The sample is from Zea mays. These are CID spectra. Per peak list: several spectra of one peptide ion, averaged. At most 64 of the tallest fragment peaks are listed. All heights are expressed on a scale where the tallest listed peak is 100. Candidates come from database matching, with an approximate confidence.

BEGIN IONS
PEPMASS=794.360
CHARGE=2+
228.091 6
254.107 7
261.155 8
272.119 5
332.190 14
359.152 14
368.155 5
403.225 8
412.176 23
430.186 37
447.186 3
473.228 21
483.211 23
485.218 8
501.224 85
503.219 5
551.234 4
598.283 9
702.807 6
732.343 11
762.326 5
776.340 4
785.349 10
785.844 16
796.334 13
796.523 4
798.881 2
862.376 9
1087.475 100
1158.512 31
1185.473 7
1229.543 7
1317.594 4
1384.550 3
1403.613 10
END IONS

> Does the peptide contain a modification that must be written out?
No.

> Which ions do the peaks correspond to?
y(3) +GGK (261.155); y(4) +A (332.190); y(5) +A (403.225); y(8) +EEA (732.343); y(11) +PEE (1087.475); y(12) +A (1158.512); y(13) +A (1229.543); y(15) +SS (1403.613); b(3) +PSS (272.119); b(4) +S (359.152); b(5) +A (430.186); b(6) +A (501.224); b(7) +P (598.283); b(12) (1185.473); b(15) +AAG (1384.550); b(3)-18 (254.107); b(5)-18 (412.176); b(6)-18 (483.211); a(6) (473.228); precursor-18^2+ (785.349); precursor-17^2+ (785.844)

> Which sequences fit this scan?
PSSSAAPEEEEAAAGGK
Match probability: 0.99

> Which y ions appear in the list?
y3, y4, y5, y8, y11, y12, y13 and y15.

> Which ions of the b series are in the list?
b3, b4, b5, b6, b7, b12 and b15.

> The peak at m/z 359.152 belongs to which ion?
Peak m/z 359.152 -> b(4): the first 4 residues (PSSS), charge 1+.

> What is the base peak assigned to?
m/z 1087.475 is due to y(11), that is, the last 11 residues (PEEEEAAAGGK), charge 1+.